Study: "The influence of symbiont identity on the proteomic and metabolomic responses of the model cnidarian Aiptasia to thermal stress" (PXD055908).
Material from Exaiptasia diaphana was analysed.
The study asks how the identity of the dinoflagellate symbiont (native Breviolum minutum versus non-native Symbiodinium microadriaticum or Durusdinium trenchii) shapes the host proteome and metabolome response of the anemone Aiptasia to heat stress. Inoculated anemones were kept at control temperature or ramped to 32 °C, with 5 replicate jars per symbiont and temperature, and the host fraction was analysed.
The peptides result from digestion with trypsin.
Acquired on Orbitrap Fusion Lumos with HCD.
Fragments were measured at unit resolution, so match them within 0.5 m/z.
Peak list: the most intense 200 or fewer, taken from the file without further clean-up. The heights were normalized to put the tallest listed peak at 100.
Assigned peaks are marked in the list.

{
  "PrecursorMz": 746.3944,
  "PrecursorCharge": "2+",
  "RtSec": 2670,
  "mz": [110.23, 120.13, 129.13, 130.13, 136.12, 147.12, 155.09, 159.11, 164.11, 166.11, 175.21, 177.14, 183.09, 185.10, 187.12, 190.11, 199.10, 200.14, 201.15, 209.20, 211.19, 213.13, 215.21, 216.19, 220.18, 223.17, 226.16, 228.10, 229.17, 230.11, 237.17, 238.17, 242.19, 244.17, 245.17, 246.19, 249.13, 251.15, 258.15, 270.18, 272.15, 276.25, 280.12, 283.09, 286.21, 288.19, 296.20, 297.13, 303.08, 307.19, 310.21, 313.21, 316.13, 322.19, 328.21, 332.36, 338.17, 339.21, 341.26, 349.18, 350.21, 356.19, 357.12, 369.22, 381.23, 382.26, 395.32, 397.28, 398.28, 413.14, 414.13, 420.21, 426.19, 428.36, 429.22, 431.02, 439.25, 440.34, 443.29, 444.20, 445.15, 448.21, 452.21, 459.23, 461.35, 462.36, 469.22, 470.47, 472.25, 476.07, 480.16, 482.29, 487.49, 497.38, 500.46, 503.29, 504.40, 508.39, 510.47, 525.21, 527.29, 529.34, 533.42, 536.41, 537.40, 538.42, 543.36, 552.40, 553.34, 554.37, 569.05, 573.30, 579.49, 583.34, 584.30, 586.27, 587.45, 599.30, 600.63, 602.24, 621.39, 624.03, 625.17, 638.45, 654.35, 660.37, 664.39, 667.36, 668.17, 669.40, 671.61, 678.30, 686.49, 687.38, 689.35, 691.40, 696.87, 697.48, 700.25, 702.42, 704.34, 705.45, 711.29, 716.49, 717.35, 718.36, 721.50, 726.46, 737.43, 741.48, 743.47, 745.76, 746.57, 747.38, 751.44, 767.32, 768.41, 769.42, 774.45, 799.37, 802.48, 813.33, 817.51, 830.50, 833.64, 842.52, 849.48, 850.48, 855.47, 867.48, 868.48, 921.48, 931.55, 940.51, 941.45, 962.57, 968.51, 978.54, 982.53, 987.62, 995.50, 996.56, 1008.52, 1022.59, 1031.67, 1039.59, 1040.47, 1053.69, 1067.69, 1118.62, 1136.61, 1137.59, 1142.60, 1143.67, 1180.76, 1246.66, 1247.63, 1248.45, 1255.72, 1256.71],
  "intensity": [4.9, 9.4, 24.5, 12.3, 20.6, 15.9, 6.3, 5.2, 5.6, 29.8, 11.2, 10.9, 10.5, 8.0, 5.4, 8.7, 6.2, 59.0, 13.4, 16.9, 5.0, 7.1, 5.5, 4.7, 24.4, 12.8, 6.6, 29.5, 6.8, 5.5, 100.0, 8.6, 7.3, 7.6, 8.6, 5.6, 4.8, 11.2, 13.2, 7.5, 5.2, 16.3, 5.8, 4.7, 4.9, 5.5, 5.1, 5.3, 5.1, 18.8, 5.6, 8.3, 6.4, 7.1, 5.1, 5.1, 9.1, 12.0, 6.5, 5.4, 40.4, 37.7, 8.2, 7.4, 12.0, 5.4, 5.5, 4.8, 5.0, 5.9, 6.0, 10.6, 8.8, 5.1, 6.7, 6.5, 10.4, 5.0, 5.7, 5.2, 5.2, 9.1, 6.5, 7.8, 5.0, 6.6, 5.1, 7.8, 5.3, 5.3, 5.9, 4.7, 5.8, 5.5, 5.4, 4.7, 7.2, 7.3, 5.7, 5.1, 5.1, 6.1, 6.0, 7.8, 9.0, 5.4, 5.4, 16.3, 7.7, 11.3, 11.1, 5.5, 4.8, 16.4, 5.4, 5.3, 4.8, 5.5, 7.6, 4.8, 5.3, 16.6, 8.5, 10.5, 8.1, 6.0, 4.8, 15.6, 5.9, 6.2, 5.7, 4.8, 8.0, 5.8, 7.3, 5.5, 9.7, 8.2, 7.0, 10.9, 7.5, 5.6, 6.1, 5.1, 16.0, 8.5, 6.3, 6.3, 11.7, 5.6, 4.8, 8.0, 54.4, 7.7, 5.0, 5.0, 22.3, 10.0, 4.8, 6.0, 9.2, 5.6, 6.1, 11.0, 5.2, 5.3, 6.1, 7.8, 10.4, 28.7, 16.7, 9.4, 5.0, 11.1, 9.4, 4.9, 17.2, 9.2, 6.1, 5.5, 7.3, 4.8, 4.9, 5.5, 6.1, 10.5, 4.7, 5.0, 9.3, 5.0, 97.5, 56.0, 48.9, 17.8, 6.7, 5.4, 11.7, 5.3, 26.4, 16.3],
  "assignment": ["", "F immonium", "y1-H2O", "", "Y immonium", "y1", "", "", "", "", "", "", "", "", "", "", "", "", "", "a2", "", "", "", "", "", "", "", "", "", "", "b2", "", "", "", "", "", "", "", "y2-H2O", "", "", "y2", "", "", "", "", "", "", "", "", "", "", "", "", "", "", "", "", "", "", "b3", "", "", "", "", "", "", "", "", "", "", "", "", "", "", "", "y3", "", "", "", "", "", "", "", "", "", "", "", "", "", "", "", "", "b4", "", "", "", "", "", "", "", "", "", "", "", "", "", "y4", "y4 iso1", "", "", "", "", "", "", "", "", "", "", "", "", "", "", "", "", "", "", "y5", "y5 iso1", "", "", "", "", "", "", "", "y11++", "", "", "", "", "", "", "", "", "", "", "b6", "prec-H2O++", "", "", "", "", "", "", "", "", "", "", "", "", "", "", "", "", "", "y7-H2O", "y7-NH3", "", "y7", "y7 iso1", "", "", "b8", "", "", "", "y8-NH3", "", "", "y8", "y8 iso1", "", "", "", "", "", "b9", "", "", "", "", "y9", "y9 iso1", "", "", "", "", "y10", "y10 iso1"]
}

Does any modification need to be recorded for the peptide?
No.

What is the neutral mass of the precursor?
The neutral mass is 1490.774 Da, from (m/z − 1.00728) × 2.

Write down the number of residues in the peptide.
Peptide length = 12 residues.

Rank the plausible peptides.
VHIFQTVDLYEK 0.99

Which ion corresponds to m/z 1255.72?
The ion at m/z 1255.72 is y10, corresponding to the last 10 residues (IFQTVDLYEK), charge 1+.

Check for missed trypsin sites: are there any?
No.

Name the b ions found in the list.
b2, b3, b4, b6, b8 and b9.

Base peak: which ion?
m/z: 237.17 | Ion: b2 | Description: the first 2 residues (VH), charge 1+